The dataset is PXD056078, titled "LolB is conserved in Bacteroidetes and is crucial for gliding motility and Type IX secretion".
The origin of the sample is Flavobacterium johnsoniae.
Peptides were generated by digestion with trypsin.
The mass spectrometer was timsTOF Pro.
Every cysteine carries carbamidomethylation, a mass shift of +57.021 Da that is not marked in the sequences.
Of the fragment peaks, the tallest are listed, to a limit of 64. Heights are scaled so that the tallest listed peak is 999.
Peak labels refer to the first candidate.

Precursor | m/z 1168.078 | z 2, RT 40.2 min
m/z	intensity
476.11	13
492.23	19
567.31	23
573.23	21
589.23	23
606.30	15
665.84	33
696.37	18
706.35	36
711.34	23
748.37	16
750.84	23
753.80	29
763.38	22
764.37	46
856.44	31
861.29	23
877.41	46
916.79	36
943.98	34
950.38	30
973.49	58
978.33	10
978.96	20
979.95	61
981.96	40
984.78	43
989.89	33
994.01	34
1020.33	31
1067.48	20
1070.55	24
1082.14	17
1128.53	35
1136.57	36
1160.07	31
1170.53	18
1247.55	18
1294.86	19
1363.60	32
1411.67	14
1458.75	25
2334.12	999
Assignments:
y(13): 1458.75
y(18)++: 943.98
b(7): 706.35
b(8): 763.38
b(9): 877.41
Sequence: GYEVVGTGNPIQM(ox)PIGPDVYGR
Reliability: tentative
Close rivals: none close